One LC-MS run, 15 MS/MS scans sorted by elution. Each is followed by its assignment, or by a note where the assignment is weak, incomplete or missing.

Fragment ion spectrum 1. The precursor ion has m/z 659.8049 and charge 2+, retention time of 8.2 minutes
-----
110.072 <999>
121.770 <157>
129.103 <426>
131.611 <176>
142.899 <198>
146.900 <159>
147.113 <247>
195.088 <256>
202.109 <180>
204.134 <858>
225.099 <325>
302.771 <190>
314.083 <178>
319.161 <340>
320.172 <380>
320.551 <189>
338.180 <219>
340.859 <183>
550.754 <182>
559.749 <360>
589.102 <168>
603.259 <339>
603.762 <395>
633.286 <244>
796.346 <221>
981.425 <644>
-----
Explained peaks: 147.113 [y1 +K]; 204.134 [y2 +G]; 319.161 [y3 +N(+0.98)]; 633.286 [y6 +AEN]; 796.346 [y7 +Y]; 981.425 [y9 +GQ]; 559.749 [y10^2 +H]; 603.259 [y11^2 +S]; 338.180 [b3 +ISH]; 129.103 [y1-H2O]; 320.172 [b3-H2O]; 195.088 [internal-HG]; 225.099 [internal-SH]; 110.072 [immonium H]; 603.762 [y11^2 iso1]
Peptide: ISHGQYAENN(+0.98)GK
Est. probability: 98%
Formula: C55H83N17O21
Neutral mass: 1317.595 Da

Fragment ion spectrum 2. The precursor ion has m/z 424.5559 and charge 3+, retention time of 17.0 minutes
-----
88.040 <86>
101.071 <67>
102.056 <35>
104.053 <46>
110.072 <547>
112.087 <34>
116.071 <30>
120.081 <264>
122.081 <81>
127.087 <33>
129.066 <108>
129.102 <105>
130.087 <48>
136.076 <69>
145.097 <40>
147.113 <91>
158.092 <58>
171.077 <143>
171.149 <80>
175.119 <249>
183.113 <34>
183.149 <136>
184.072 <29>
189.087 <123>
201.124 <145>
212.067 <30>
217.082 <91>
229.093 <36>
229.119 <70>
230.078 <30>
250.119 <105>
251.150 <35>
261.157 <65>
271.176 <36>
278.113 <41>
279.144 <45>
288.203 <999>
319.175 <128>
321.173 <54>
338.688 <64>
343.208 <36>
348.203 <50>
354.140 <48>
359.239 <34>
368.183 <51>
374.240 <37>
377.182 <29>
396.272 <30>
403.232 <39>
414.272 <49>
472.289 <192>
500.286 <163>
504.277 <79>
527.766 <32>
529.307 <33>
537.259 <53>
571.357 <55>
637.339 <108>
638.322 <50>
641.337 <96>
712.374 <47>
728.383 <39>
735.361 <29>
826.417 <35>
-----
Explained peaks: 175.119 [y1 +R]; 359.239 [y3 +IA]; 637.339 [y5 +YD]; 319.175 [y5^2]; 537.259 [y9^2]; 158.092 [y1-NH3]; 171.149 [a2]; 88.040 [immonium D]; 101.071 [immonium Q]; 110.072 [immonium H]; 112.087 [immonium R-NH3]; 136.076 [immonium Y]
Peptide: VVGQNHYDIAR
Est. probability: 25%
Alternative assignments: STTTARHNAANK (confidence 10%)
Different peptides fit this precursor.
Neutral mass: 1270.646 Da

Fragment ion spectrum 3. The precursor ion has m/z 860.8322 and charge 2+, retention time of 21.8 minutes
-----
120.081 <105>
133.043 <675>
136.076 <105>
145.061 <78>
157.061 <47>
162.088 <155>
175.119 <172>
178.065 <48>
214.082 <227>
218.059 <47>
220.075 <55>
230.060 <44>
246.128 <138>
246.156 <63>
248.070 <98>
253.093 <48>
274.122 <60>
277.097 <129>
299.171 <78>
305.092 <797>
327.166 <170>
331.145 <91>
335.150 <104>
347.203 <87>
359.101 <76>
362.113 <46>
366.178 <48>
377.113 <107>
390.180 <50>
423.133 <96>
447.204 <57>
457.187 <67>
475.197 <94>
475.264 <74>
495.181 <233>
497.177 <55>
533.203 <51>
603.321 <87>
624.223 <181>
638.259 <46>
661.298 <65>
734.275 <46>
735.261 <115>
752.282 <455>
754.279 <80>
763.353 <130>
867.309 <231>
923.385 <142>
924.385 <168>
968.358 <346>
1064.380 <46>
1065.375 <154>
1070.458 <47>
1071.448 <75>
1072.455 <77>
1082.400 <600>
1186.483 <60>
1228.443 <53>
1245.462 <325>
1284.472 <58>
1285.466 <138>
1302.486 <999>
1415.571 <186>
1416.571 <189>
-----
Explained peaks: 175.119 [y1 +R]; 335.150 [y2 +C(+57.02)]; 495.181 [y3 +C(+57.02)]; 624.223 [y4 +E]; 752.282 [y5 +Q]; 867.309 [y6 +D]; 968.358 [y7 +T]; 1082.400 [y8 +N]; 1245.462 [y9 +Y]; 1302.486 [y10 +G]; 1415.571 [y11 +L]; 145.061 [b2 +SG]; 305.092 [b3 +C(+57.02)]; 475.197 [b5 +LG]; 638.259 [b6 +Y]; 734.275 [y5-H2O]; 735.261 [y5-NH3]; 1065.375 [y8-NH3]; 1228.443 [y9-NH3]; 1284.472 [y10-H2O]; 1285.466 [y10-NH3]; 457.187 [b5-H2O]; 277.097 [a3]; 447.204 [a5]; 218.059 [internal-GC(+57.02)]; 246.128 [internal-C(+57.02)L-CO]; 274.122 [internal-C(+57.02)L]; 331.145 [internal-GC(+57.02)L]; 133.043 [immonium C(cam)]; 136.076 [immonium Y]; 1416.571 [y11 iso1]
Peptide: SGC(+57.02)LGYNTDQEC(+57.02)C(+57.02)R as its M+1 isotope
Est. probability: 99%
Formula: C65H102N22O27S3
Neutral mass: 1719.650 Da (M+1 peak)

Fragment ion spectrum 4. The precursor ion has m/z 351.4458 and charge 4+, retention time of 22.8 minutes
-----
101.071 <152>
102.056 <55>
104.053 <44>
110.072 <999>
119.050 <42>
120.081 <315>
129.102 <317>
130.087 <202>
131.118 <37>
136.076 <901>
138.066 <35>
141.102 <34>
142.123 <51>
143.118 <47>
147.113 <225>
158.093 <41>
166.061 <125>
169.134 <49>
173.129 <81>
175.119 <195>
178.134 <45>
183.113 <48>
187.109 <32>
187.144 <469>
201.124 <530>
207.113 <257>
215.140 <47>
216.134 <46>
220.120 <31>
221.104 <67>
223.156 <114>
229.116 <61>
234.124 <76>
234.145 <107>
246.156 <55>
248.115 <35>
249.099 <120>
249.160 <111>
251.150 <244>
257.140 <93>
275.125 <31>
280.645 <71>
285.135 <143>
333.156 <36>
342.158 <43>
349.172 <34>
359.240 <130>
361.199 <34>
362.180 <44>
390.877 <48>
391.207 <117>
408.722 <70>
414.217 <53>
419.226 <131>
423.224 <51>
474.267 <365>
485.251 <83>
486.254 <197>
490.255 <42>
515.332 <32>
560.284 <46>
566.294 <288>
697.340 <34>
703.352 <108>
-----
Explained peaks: 147.113 [y1 +K]; 423.224 [y3 +FE]; 560.284 [y4 +H]; 280.645 [y4^2]; 697.340 [y5 +H]; 349.172 [y5^2]; 215.140 [b2 +TI]; 129.102 [y1-H2O]; 130.087 [y1-NH3]; 187.144 [a2]; 101.071 [immonium Q]; 102.056 [immonium E]; 110.072 [immonium H]; 120.081 [immonium F]
Peptide: TIQHLIHHFEK
Est. probability: 75%
Neutral mass: 1401.754 Da

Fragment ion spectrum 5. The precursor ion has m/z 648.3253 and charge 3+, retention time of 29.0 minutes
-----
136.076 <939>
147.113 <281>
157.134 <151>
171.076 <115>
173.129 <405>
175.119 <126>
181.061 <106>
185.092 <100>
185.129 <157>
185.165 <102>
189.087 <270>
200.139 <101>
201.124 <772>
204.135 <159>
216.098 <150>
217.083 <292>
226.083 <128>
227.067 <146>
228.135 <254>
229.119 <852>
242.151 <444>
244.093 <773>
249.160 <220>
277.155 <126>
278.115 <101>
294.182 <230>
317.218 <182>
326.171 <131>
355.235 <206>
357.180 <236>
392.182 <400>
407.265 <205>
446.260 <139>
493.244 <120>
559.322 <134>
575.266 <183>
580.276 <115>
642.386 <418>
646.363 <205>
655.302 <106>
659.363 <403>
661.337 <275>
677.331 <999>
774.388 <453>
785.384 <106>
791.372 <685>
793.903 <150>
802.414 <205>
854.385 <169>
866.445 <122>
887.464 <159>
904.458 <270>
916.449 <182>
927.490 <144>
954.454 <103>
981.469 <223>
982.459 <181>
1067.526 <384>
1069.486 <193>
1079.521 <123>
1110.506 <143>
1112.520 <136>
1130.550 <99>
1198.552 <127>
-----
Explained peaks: 147.113 [y1 +K]; 659.363 [y6]; 774.388 [y7 +N(+0.98)]; 887.464 [y8 +L]; 1130.550 [y10 +NE]; 793.903 [y14^2]; 244.093 [b2 +DQ]; 357.180 [b3 +L]; 785.384 [y14-NH3^2]; 226.083 [b2-H2O]; 227.067 [b2-NH3]; 216.098 [a2]
Peptide: DQLLNTQNELN(+0.98)GANNRK
Est. probability: 90%
Formula: C78H131N27O31
Neutral mass: 1941.954 Da

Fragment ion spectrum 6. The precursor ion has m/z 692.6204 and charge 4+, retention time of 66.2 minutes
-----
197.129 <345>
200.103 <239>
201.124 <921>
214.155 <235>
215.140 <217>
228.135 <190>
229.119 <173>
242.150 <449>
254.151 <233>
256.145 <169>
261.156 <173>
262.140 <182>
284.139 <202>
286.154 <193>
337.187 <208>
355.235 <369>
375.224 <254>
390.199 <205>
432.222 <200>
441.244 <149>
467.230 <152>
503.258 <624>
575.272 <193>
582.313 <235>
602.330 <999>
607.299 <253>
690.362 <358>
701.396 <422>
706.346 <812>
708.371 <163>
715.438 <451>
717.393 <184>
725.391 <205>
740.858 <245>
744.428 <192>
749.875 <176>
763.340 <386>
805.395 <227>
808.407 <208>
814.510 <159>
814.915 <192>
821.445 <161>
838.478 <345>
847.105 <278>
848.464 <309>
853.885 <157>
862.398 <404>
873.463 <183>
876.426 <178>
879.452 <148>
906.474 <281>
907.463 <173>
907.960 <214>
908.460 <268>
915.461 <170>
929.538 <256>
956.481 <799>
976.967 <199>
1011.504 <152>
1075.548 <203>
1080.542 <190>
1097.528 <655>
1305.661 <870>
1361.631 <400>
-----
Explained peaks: 432.222 [y3 +QER]; 503.258 [y4 +A]; 602.330 [y5 +V]; 701.396 [y6 +V]; 848.464 [y7 +F]; 1305.661 [y11]; 814.915 [y14^2 +VSH]; 907.960 [y15^2 +W]; 956.481 [y16^2 +P]; 242.150 [b2 +QI]; 355.235 [b3 +I]; 286.154 [y2-H2O]; 214.155 [a2]; 607.299 [internal-PWVSH]; 908.460 [y15^2 iso1]
Peptide: QIILQSTAPWVSHPQTMFVVAQER as its M+1 isotope
Est. probability: 98%
Formula: C125H196N34O35S
Neutral mass: 2766.452 Da (M+1 peak)

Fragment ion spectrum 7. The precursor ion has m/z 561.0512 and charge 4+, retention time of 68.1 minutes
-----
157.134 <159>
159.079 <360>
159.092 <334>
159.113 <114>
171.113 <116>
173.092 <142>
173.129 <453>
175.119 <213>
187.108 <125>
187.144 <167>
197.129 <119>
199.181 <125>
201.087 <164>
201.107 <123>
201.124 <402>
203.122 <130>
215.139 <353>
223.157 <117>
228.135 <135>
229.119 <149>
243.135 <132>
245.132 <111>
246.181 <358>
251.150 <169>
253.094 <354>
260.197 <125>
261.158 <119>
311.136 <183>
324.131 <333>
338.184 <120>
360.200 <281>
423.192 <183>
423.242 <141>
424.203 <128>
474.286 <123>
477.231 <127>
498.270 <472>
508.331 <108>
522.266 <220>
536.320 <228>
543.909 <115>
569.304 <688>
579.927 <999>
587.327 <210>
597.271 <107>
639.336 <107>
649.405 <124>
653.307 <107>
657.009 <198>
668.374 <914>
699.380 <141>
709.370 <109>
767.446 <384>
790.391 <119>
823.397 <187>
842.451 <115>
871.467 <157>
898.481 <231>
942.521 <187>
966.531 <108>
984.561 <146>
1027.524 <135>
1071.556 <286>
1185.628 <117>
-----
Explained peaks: 246.181 [y2 +VK]; 498.270 [y4 +HD]; 569.304 [y5 +A]; 668.374 [y6 +V]; 767.446 [y7 +V]; 898.481 [y8 +M]; 1027.524 [y9 +E]; 657.009 [y18^3]; 159.079 [b2 +SA]; 324.131 [internal-AHD]
Peptide: SAISVVHLYTAAEMVVAHDVK as its M+1 isotope
Est. probability: 90%
Formula: C100H162N26O30S
Neutral mass: 2240.176 Da (M+1 peak)

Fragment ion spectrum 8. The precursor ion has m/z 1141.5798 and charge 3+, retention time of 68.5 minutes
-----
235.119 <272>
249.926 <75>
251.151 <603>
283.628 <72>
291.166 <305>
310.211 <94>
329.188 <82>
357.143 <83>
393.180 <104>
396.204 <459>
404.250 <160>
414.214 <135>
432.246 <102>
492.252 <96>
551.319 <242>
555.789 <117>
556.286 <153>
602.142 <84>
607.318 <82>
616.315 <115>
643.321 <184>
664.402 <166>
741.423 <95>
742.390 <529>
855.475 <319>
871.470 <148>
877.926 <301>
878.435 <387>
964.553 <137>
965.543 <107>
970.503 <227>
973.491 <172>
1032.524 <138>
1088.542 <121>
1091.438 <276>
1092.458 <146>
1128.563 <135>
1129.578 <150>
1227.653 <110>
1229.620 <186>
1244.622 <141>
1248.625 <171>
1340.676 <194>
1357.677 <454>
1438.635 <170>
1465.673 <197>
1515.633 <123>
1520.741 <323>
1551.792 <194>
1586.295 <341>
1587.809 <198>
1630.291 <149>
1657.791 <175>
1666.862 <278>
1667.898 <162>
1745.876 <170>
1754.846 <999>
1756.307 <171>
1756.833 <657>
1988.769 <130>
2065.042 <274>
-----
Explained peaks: 291.166 [y3 +SGK]; 404.250 [y4 +L]; 551.319 [y5 +F]; 664.402 [y6 +L]; 964.553 [y9 +SNV]; 1520.741 [y13]; 1657.791 [y14 +H]; 1754.846 [y15 +P]; 877.926 [y15^2]; 251.151 [b2 +HI]; 414.214 [b3 +Y]; 643.321 [b5 +TQ]; 742.390 [b6 +V]; 855.475 [b7 +I]; 970.503 [b8 +D]; 1128.563 [b10 +SA]; 1229.620 [b11 +T]; 1357.677 [b12 +Q]; 1032.524 [b18^2]; 396.204 [b3-H2O]; 555.789 [b10-H2O^2]; 235.119 [internal-PH]; 310.211 [internal-PLV]; 393.180 [internal-YTQ]; 556.286 [b10-H2O^2 iso1]; 878.435 [y15^2 iso1]
Peptide: HIYTQVIDSATQPLVPHYDYDSNVLFLSGK as its M+2 isotope
Est. probability: 95%
Formula: C157H234N38O48
Neutral mass: 3421.718 Da (M+2 peak)

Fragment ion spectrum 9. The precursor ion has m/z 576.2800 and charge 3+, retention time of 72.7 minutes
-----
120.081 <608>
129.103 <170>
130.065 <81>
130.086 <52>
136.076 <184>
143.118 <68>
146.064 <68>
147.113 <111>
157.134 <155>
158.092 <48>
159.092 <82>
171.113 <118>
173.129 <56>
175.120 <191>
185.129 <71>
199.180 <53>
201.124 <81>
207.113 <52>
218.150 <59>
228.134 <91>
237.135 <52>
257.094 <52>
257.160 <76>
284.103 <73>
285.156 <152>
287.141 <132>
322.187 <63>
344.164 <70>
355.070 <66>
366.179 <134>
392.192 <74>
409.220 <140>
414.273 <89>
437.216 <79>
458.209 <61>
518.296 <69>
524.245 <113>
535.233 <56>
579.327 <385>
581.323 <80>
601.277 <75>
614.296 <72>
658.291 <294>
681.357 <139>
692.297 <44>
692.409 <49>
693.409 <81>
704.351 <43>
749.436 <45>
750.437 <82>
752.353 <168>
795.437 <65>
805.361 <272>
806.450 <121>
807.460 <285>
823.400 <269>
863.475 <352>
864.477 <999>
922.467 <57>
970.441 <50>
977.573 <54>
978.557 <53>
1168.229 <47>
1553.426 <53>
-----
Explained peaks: 147.113 [y1 +K]; 601.277 [y5]; 658.291 [y6 +G]; 805.361 [y7 +F]; 366.179 [b3 +DLH]; 437.216 [b4 +A]; 524.245 [b5 +S]; 752.353 [b7 +LD]; 823.400 [b8 +A]; 922.467 [b9 +V]; 129.103 [y1-H2O]; 130.086 [y1-NH3]; 201.124 [a2]; 409.220 [a4]; 322.187 [internal-LHA]; 120.081 [immonium F]; 159.092 [immonium W]
Peptide: DLHASLDAVFGGN(-17.03)WNK
Est. probability: 35%
Alternative assignments: DLHASLDAVFGGNWN(-17.03)K (confidence 35%)
The site of the modification is ambiguous.
Neutral mass: 1725.818 Da

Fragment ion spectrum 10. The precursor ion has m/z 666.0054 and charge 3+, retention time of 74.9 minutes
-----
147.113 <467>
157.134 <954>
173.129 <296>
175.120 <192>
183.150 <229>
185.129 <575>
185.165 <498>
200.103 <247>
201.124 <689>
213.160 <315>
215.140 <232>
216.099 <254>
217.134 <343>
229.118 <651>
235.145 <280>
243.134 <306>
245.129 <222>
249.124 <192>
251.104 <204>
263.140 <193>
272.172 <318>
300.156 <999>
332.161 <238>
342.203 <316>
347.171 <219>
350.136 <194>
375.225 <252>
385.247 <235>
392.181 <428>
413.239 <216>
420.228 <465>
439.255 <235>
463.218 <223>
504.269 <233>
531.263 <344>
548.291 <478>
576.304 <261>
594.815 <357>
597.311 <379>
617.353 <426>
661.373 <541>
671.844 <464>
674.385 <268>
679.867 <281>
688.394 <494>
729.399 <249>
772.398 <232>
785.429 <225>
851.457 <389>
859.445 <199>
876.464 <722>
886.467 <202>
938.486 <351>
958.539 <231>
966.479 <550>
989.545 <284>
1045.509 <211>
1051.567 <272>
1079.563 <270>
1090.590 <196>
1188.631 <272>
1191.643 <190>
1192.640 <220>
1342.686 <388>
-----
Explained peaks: 147.113 [y1 +K]; 375.225 [y3 +VE]; 504.269 [y4 +E]; 617.353 [y5 +L]; 688.394 [y6 +A]; 851.457 [y7 +Y]; 966.479 [y8 +D]; 1079.563 [y9 +L]; 1192.640 [y10 +L]; 249.124 [a2]
Peptide: EFAQETPLLDYALEVEK as its M+1 isotope
Est. probability: 98%
Formula: C91H139N19O31
Neutral mass: 1994.994 Da (M+1 peak)

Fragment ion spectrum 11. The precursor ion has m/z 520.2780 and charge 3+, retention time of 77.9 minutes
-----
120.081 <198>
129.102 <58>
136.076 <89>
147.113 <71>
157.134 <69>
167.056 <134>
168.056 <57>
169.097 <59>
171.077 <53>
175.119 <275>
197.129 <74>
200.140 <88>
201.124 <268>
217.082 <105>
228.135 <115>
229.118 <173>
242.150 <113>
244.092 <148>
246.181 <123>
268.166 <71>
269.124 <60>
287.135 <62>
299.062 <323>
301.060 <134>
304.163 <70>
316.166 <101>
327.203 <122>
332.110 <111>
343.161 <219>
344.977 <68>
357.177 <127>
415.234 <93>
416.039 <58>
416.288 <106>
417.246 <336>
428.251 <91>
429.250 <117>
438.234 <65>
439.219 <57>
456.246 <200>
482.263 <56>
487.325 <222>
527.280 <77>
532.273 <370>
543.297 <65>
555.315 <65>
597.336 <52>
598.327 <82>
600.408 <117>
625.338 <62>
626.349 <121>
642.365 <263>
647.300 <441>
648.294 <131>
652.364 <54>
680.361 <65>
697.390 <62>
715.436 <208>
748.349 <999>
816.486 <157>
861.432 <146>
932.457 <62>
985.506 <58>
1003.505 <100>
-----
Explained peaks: 175.119 [y1 +R]; 304.163 [y2 +E]; 417.246 [y3 +L]; 532.273 [y4 +D]; 647.300 [y5 +D]; 748.349 [y6 +T]; 861.432 [y7 +I]; 1003.505 [y9 +AA]; 229.118 [b2 +VE]; 343.161 [b3 +N]; 456.246 [b4 +L]; 555.315 [b5 +V]; 626.349 [b6 +A]; 697.390 [b7 +A]; 287.135 [y2-NH3]; 438.234 [b4-H2O]; 439.219 [b4-NH3]; 680.361 [b7-NH3]; 201.124 [a2]; 428.251 [a4]; 200.140 [internal-NL-CO]; 217.082 [internal-TD]; 228.135 [internal-NL]; 242.150 [internal-VAA]; 244.092 [internal-EN]; 327.203 [internal-NLV]; 332.110 [internal-TDD]; 357.177 [internal-ENL]
Peptide: VENLVAAITDDLER as its M+1 isotope
Est. probability: 99%
Formula: C66H112N18O25
Neutral mass: 1557.812 Da (M+1 peak)

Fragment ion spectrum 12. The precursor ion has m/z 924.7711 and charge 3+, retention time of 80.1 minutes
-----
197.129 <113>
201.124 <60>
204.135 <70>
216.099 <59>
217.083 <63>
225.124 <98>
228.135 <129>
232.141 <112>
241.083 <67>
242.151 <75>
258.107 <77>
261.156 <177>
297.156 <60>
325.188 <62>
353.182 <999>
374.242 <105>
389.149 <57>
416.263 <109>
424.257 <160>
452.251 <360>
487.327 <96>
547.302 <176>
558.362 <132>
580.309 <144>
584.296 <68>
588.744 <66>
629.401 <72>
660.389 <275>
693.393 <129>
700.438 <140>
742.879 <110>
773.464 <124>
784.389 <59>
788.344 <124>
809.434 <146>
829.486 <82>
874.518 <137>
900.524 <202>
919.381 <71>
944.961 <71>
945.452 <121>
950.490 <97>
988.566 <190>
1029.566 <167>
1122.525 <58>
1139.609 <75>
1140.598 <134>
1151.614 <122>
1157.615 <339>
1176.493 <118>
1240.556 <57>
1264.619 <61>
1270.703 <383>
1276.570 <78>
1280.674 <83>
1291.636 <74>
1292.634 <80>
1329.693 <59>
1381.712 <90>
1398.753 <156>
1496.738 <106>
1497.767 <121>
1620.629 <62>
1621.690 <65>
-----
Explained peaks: 232.141 [y2 +GR]; 416.263 [y4 +AI]; 547.302 [y5 +M]; 660.389 [y6 +L]; 773.464 [y7 +I]; 874.518 [y8 +T]; 988.566 [y9 +N]; 1151.614 [y10 +Y]; 1280.674 [y11 +E]; 1496.738 [y13 +SE]; 788.344 [b7]; 919.381 [b8 +M]; 1176.493 [b10 +QE]; 588.744 [b10^2]; 242.151 [internal-AIG]; 389.149 [internal-EMQ]
Peptide: KNEETGEMQEVSEEYNTILMAIGR as its M+1 isotope
Est. probability: 99%
Formula: C115H187N31O44S2
Neutral mass: 2771.291 Da (M+1 peak)

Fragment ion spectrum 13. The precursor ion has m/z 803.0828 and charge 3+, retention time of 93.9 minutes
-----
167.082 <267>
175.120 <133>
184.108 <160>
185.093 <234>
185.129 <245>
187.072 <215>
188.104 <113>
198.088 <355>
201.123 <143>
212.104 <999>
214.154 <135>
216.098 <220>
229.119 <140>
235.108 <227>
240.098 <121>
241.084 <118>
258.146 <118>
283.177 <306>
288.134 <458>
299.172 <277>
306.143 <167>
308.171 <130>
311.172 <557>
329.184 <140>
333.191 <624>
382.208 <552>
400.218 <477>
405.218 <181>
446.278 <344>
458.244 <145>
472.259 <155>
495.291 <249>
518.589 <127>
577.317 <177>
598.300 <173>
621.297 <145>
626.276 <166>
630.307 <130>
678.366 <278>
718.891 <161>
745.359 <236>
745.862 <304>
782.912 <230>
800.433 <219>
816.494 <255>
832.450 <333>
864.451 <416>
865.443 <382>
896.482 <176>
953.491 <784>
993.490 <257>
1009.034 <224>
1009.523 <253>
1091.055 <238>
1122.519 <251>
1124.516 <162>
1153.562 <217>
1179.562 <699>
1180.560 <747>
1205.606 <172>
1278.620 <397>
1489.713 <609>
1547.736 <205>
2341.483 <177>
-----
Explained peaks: 333.191 [y2 +WK]; 446.278 [y3 +L]; 577.317 [y4 +M]; 678.366 [y5 +T]; 864.451 [y6 +W]; 993.490 [y7 +E]; 1122.519 [y8 +E]; 1179.562 [y9 +G]; 1278.620 [y10 +V]; 1489.713 [y12 +PN]; 745.359 [y12^2]; 185.129 [b2 +AI]; 299.172 [b3 +N]; 400.218 [b4 +T]; 382.208 [b4-H2O]; 495.291 [b5-H2O]; 800.433 [b8-H2O]; 288.134 [internal-ASF-H2O]; 306.143 [internal-ASF]; 311.172 [internal-VPN]; 329.184 [internal-INT]; 458.244 [internal-FVPN]; 626.276 [internal-PNVGEE]; 745.862 [y12^2 iso1]; 1180.560 [y9 iso1]
Peptide: AINTIASFVPNVGEEWTMLWK as its M+1 isotope
Est. probability: 99%
Formula: C112H168N26O31S
Neutral mass: 2406.227 Da (M+1 peak)

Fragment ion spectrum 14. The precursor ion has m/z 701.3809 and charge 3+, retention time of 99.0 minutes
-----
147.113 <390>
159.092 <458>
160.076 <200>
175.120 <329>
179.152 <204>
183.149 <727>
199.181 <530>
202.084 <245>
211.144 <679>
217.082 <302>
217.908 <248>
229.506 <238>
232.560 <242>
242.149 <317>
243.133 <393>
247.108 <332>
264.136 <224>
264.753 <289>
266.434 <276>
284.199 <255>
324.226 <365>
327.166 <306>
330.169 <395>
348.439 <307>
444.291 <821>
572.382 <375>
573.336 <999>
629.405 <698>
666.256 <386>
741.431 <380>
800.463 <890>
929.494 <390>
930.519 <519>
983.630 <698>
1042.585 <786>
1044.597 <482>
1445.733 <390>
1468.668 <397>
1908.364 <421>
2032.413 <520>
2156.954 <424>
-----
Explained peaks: 175.120 [y1 +R]; 444.291 [y4 +LVG]; 573.336 [y5 +E]; 800.463 [y7 +NL]; 929.494 [y8 +E]; 1042.585 [y9 +L]; 217.082 [b2 +TD]; 330.169 [b3 +L]; 159.092 [immonium W]
Peptide: TDLLDTTWILENLELVGR as its M+1 isotope
Est. probability: 90%
Formula: C94H153N23O31
Neutral mass: 2101.121 Da (M+1 peak)

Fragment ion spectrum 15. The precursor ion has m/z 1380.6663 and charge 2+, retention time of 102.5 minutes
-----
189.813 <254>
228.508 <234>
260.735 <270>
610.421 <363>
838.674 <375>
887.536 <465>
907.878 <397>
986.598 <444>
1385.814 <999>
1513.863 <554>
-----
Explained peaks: 887.536 [y9]; 986.598 [y10 +V]; 1385.814 [y15]; 1513.863 [y16 +Q]
Peptide: GEYC(+57.02)MFNDDIQGTAAVVVAGLLASTR as its M+2 isotope
Est. probability: 55%
Neutral mass: 2759.318 Da (M+2 peak)

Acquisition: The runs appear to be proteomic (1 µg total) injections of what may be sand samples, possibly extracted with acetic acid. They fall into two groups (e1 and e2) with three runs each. Enzyme: trypsin. These are HCD spectra.